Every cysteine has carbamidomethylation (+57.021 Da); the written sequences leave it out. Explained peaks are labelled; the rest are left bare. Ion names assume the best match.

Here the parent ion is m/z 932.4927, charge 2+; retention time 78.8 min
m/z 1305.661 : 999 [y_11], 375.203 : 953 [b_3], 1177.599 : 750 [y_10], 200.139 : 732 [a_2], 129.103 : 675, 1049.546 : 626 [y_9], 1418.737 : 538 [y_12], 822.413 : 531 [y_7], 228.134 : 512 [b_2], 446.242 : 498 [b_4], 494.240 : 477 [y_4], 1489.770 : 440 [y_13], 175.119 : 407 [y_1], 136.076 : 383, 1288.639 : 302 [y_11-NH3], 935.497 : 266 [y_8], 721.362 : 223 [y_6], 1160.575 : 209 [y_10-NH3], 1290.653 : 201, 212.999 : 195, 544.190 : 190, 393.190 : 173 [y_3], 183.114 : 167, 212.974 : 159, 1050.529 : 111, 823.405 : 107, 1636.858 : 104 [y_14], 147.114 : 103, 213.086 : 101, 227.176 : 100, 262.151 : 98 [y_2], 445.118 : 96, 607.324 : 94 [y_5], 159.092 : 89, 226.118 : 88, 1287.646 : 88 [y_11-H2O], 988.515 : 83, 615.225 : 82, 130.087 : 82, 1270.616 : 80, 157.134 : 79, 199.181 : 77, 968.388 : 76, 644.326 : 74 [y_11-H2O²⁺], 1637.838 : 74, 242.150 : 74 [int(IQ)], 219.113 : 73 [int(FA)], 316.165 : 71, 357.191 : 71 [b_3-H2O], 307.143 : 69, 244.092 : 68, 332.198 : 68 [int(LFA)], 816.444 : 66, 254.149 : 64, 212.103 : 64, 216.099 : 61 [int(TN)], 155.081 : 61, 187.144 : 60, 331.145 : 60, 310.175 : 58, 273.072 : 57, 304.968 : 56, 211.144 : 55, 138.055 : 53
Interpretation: NLFAIQQNLTNITMSR
Chance of being right: 0.99
Monoisotopic mass: 1862.9673 Da
Error: +1.9 ppm
Intensity explained: 69%
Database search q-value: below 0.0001

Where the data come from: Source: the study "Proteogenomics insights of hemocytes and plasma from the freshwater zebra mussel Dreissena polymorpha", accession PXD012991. The material is from Dreissena polymorpha. Peptides were generated by digestion with trypsin. Acquisition instrument: Q Exactive.